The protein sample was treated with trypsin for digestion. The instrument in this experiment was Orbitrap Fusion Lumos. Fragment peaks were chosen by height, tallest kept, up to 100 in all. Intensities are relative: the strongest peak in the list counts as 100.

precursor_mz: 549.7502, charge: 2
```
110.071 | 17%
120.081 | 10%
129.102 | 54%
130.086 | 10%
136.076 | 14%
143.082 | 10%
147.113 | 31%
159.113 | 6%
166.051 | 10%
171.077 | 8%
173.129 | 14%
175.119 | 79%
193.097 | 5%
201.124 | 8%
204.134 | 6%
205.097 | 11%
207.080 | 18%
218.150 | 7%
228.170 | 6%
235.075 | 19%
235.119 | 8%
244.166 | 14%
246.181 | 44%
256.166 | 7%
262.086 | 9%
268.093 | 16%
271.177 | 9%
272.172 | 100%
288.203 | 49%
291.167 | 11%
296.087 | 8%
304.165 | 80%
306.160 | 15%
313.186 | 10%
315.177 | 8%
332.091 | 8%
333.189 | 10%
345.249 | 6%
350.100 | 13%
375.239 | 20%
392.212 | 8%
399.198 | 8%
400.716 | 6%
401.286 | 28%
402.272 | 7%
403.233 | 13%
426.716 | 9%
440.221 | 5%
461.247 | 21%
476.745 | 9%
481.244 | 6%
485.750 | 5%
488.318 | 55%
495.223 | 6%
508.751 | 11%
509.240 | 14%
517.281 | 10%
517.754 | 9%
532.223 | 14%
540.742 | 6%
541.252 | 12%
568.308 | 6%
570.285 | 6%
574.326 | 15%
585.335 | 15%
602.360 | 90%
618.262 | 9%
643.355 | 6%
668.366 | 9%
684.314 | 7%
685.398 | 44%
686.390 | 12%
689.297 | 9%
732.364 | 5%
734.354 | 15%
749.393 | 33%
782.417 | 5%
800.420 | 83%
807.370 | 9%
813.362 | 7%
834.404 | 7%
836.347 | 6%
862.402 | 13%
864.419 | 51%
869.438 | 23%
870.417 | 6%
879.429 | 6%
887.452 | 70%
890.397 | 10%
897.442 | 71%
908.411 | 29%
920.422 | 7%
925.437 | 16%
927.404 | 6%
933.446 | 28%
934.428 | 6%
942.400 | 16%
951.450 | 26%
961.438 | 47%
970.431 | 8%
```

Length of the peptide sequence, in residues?
Peptide length = 9 residues.

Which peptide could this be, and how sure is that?
M[+15.9949]SDM[+15.9949]NSILR
Estimated probability: 99%
Other contenders: none in contention

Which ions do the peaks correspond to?
171.08 = b2-CH4SO; 175.12 = y1; 207.08 = a2; 235.08 = b2; 271.18 = y2-NH3; 288.20 = y2; 332.09 = b3-H2O; 350.10 = b3; 401.29 = y3; 488.32 = y4; 540.74 = p-H2O++; 585.34 = y5-NH3; 602.36 = y5; 685.40 = y6-CH4SO; 732.36 = y6-NH3; 749.39 = y6; 800.42 = y7-CH4SO; 864.42 = y7; 887.45 = y8-CH4SO; 933.45 = y8-H2O; 934.43 = y8-NH3; 951.45 = y8

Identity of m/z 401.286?
That peak, m/z 401.286, is y3: the last 3 residues (ILR), charge 1+.

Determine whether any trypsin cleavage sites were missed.
There are none.

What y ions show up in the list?
y1, y2, y3, y4, y5, y6, y7 and y8.